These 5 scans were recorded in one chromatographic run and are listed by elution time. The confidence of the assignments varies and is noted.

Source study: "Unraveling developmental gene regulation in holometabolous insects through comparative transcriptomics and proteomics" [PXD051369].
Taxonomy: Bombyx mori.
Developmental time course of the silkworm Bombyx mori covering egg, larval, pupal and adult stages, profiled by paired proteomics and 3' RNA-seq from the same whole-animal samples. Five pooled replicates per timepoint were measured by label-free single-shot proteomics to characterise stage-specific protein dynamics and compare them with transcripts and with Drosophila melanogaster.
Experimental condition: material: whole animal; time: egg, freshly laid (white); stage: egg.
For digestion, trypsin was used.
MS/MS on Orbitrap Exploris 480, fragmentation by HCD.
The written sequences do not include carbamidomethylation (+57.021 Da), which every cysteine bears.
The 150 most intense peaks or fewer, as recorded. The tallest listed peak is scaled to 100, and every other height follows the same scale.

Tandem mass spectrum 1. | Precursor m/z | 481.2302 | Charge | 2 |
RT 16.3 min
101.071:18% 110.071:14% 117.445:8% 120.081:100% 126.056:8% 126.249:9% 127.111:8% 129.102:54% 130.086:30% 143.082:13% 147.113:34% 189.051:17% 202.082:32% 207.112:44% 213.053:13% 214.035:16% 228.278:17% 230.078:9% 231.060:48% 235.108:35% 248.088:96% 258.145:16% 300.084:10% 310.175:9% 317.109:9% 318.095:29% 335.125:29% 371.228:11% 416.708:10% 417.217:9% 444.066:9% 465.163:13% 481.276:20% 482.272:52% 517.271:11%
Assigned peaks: -
Assignment: no reliable match
Observed mass: 960.446 Da

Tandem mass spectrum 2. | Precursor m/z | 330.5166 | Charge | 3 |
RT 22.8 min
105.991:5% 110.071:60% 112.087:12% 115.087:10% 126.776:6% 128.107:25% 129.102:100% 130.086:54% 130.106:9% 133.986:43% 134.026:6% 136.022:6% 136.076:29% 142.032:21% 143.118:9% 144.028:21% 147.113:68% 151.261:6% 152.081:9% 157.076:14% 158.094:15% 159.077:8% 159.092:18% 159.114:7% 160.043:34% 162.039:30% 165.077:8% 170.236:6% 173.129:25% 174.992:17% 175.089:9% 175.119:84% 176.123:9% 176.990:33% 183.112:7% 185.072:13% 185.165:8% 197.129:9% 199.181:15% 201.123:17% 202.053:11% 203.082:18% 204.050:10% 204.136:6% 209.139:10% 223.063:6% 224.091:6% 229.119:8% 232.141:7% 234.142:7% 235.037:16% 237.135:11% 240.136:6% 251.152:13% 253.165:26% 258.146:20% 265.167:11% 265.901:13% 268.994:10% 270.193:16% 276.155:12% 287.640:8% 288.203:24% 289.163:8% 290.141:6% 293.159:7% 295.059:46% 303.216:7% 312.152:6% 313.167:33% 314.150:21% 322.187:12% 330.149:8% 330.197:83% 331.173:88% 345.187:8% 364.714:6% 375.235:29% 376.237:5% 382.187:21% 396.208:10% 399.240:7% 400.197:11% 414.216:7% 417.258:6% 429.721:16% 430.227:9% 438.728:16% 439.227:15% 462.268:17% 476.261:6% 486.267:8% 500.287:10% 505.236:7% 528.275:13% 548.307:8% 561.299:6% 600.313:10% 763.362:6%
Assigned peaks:
Imm-R-NH3: 112.087
y1-NH3: 158.094
y1: 175.119
y1+i: 176.123
b2-NH3: 253.165
b2: 270.193
y2: 288.203
y3: 375.235
y3+i: 376.237
b3: 399.240
y7-H2O^2: 429.721
y7^2: 438.728
y7^2+i: 439.227
y4: 462.268
a4: 500.287
b4: 528.275
Assignment: IREESSIR
How sure: fairly high, 95%
Protein: Flavin-containing monooxygenase (100462672, A0A8R2M236)
Location: 391-398
Observed mass: 988.528 Da
Order taken from the database: none

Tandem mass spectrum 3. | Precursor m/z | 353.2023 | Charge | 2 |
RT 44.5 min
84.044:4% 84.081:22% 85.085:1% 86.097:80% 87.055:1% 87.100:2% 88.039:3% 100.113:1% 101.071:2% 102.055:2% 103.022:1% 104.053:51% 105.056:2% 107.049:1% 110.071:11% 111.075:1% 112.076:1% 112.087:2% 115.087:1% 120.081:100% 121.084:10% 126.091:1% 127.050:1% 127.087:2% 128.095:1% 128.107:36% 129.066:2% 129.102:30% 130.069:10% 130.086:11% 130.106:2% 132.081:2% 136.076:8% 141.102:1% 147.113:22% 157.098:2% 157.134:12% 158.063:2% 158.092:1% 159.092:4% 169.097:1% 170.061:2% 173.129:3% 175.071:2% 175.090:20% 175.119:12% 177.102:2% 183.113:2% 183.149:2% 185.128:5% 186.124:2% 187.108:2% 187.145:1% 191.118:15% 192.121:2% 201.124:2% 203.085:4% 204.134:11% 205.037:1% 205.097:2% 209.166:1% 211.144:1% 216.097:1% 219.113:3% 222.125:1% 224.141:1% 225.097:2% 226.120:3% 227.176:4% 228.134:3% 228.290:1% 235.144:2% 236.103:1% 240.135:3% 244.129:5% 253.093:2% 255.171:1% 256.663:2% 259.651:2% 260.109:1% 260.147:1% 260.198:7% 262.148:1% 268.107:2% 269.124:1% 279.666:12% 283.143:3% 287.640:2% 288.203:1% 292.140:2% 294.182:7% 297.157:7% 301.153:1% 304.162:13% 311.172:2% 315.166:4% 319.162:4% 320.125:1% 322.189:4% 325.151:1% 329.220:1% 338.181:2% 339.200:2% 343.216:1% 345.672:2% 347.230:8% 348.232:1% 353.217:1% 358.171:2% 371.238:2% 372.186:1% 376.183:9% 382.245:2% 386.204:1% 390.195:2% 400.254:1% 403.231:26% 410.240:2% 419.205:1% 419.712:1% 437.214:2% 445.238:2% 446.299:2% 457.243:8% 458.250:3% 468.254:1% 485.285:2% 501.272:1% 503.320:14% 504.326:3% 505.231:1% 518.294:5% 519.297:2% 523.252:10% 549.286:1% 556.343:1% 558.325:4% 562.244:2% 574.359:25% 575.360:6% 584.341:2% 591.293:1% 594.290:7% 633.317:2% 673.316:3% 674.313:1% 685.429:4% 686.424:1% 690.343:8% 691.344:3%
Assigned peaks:
Imm-K-NH3: 84.081
Imm-K-NH3+i: 85.085
Imm-L/I: 86.097
Imm-L/I+i: 87.100
Imm-M: 104.053
Imm-M+i: 105.056
y1-H2O: 129.102
y1-NH3: 130.086
y1-H2O+i: 130.106
y1: 147.113
a2: 175.090
b2: 203.085
internal GVS-H2O: 226.120
internal AGV: 228.134
internal GVS: 244.129
b3: 260.109
y2: 260.198
internal AGVS: 315.166
y3-H2O: 329.220
y3: 347.230
y3+i: 348.232
y4: 446.299
y5: 503.320
y5+i: 504.326
y6-H2O: 556.343
y6: 574.359
y6+i: 575.360
Assignment: MAGVSIK
How sure: fairly high, 90%
Observed mass: 704.390 Da
Order taken from the database: none
Likely also present: LAFGDGK (2+, m/z 354.19): b2 185.128, y2 204.134, y3 319.162, y4 376.183, y5 523.252, y6 594.290

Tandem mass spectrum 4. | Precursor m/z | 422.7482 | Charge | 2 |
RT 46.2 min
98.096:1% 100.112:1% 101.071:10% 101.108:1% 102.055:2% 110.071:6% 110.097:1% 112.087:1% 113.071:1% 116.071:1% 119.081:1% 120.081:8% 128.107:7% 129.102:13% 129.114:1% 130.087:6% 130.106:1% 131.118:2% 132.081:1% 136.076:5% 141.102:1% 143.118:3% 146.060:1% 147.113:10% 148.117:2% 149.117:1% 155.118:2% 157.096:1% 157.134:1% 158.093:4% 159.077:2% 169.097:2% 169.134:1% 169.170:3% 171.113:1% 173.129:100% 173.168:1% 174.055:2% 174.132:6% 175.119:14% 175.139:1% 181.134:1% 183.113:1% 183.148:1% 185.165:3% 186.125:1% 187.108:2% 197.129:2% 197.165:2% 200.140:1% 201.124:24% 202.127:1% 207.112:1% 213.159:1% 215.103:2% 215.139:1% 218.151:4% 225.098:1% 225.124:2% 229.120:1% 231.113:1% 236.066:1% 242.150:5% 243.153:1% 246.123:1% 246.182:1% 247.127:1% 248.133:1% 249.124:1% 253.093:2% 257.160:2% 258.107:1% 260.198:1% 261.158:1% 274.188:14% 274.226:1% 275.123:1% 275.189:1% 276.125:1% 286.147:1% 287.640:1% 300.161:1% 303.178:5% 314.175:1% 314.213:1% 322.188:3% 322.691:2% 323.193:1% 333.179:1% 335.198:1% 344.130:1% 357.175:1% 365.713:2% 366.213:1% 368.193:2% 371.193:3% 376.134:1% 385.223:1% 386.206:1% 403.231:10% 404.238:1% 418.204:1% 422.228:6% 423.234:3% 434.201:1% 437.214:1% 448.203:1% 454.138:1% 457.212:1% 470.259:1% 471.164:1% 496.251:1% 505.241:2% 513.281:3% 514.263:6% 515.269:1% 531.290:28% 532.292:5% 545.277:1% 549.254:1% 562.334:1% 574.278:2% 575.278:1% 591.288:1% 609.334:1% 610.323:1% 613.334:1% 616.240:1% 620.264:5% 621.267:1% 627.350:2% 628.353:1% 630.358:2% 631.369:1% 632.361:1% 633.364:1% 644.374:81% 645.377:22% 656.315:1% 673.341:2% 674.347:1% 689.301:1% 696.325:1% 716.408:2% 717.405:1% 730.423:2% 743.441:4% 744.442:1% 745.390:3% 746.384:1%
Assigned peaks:
Imm-Q: 101.071
Imm-E: 102.055
Imm-R-NH3: 112.087
Imm-R: 129.114
y1-NH3: 158.093
a2: 173.129
a2+i: 174.132
y1: 175.119
b2-H2O: 183.113
internal VL-CO: 185.165
b2: 201.124
b2+i: 202.127
internal VL: 213.159
internal EV: 229.120
internal LQ: 242.150
internal LQ+i: 243.153
y2-NH3: 257.160
internal QE: 258.107
y2: 274.188
y2+i: 275.189
y5-NH3^2: 314.175
internal QEV: 357.175
internal LQE: 371.193
y3-H2O: 385.223
y3-NH3: 386.206
y3: 403.231
y3+i: 404.238
internal VLQE: 470.259
y4-H2O: 513.281
y4-NH3: 514.263
y4-NH3+i: 515.269
y4: 531.290
y4+i: 532.292
y5-NH3: 627.350
y5-NH3+i: 628.353
y5: 644.374
y5+i: 645.377
y6: 743.441
y6+i: 744.442
Assignment: TVLQEVR
How sure: fairly high, 95%
Protein: UBC core domain-containing protein (101743376, A0A8R1WNF7)
Location: 118-124
Observed mass: 843.482 Da
Order taken from the database: none

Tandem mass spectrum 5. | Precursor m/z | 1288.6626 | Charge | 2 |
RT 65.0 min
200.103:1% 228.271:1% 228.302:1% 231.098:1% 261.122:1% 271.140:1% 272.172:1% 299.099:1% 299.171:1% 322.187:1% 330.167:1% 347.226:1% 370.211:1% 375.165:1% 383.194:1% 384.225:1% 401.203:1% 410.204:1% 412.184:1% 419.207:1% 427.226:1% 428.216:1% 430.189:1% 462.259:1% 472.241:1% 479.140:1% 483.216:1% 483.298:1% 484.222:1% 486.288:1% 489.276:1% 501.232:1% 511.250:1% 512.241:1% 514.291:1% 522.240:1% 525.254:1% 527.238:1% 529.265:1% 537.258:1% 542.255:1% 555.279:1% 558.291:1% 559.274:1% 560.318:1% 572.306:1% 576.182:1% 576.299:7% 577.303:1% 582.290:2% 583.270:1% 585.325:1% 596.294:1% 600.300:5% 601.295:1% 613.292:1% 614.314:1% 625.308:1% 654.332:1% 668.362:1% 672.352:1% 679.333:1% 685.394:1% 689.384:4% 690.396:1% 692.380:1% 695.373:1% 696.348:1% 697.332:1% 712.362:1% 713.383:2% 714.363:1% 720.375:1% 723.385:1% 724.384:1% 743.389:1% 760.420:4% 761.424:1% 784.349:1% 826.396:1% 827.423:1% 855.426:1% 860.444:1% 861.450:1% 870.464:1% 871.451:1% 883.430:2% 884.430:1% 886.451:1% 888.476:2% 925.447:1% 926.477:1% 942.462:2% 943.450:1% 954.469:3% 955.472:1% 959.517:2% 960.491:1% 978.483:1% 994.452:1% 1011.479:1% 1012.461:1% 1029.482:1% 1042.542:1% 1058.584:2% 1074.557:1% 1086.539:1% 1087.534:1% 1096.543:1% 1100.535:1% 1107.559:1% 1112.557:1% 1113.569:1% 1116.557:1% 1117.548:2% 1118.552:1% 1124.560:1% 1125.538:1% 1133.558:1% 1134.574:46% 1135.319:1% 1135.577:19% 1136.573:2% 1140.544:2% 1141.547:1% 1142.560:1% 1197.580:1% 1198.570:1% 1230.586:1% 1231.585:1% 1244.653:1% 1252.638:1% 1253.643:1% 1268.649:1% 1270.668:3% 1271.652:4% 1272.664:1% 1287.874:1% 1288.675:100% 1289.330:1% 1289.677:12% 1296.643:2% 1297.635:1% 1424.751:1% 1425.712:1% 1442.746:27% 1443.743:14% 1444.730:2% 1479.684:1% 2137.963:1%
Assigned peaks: -
Assignment: none found
Observed mass: 2575.311 Da